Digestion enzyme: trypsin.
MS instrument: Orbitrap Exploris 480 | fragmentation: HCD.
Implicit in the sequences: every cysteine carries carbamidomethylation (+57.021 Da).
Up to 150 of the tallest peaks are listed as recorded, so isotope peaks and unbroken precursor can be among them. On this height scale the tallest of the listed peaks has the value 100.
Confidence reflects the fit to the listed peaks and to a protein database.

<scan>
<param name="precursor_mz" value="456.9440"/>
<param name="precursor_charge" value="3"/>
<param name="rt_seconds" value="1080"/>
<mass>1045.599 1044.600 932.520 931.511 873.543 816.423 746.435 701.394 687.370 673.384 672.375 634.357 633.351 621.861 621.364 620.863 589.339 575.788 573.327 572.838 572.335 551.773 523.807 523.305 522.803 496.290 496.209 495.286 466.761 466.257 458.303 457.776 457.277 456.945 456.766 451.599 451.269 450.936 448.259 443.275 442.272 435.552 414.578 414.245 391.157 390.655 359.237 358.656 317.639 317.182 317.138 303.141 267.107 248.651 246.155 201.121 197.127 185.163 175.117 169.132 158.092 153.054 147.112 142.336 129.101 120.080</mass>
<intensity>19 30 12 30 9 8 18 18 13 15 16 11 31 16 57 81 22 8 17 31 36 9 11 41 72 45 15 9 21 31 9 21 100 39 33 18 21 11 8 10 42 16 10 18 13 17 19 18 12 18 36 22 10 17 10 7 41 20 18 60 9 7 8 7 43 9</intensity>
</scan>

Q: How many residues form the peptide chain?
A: Length: 12 residues.

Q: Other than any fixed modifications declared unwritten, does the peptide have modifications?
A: None to report.

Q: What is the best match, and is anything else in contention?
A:
- KPVLGQLHHLAR - 99%

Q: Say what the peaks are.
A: 158.092 (y1-NH3), 169.132 (internal PV-CO), 175.117 (y1), 197.127 (internal PV), 246.155 (y2), 248.651 (y4++), 317.182 (y5++), 359.237 (y3), 414.245 (y11+++), 414.578 (y11+++ iso1), 450.936 (parent-H2O+++), 451.269 (parent-NH3+++), 451.599 (parent-NH3+++ iso1), 466.257 (y8++), 466.761 (y8++ iso1), 495.286 (internal PVLGQ), 496.290 (y4), 522.803 (y9++), 523.305 (y9++ iso1), 523.807 (y9++ iso2), 572.335 (y10++), 572.838 (y10++ iso1), 589.339 (b11-NH3++), 620.863 (y11++), 621.364 (y11++ iso1), 621.861 (y11++ iso2), 633.351 (y5), 634.357 (y5 iso1), 746.435 (y6), 931.511 (y8), 932.520 (y8 iso1), 1044.600 (y9), 1045.599 (y9 iso1)